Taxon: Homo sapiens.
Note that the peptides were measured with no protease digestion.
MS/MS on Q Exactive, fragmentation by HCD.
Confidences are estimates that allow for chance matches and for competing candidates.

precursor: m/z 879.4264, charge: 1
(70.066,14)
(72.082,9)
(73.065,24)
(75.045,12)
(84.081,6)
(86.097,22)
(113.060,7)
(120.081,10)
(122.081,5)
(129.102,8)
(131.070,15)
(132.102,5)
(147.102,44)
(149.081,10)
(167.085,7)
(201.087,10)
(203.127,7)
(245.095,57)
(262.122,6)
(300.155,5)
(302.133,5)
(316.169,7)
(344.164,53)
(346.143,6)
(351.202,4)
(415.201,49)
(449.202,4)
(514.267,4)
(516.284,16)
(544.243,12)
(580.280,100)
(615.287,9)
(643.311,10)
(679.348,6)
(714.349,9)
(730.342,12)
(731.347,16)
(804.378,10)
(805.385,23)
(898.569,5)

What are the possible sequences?
1. AEVPM(ox)VAF (confident)

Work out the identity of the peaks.
70.066 = immonium P, 72.082 = immonium V, 120.081 = immonium F, 201.087 = b2, 300.155 = b3, 344.164 = VPM(ox) internal, 415.201 = PM(ox)VA internal, 516.284 = y5-CH4SO, 544.243 = b5, 580.280 = y5, 643.311 = b6, 679.348 = y6, 714.349 = b7

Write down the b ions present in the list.
b2, b3, b5, b6 and b7.

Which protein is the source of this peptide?
Patatin-like phospholipase domain-containing protein 6 (PNPLA6, Q8IY17), residues 792 to 799.

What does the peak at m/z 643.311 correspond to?
Peak m/z 643.311 -> b6: the first 6 residues (AEVPMV), charge 1+.

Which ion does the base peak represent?
It is y5 at m/z 580.280: the last 5 residues (PMVAF), charge 1+.